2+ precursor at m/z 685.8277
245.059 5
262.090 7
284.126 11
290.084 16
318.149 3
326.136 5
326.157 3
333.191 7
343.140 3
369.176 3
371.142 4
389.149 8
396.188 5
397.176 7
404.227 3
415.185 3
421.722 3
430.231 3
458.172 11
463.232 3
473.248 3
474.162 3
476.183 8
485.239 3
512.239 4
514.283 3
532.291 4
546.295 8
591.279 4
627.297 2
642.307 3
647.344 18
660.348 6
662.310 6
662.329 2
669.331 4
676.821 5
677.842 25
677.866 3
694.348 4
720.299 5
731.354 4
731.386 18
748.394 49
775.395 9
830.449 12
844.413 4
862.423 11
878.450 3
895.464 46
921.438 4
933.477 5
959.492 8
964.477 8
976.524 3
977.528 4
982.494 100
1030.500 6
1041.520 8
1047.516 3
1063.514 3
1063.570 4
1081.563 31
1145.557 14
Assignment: DC[+71.0371]VSFTTNVSAR
Chance of being right: 0.99
Modified residues: propionamide on C2
Chemical formula: C56H91N17O21S
Monoisotopic mass: 1369.6296 Da
Mass error: +8.2 ppm
Backbone bonds with an ion: 7 of 11
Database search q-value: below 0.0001
Source protein: Ankyrin-3 (ANK3, Q12955)
Taxon: Homo sapiens
Measured neutral mass: 1369.641 Da
Peak identities:
ion	m/z
a2	262.090
b2	290.084
y3	333.191
b3-18	371.142
b3	389.149
b4-18	458.172
b4	476.183
y5	546.295
y6	647.344
p-18^2	676.821
y7-17	731.354
y7	748.394
y8-17	878.450
y8	895.464
y9-18	964.477
y9	982.494
y10-18	1063.570
y10	1081.563

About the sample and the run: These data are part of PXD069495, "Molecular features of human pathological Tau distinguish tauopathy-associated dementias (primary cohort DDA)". The origin of the sample is Homo sapiens. The sample: material: cerebral cortex; clinical group: chronic traumatic encephalopathy; extract: sarkosyl-insoluble fraction. The peptides result from digestion with trypsin. The data come from timsTOF Pro.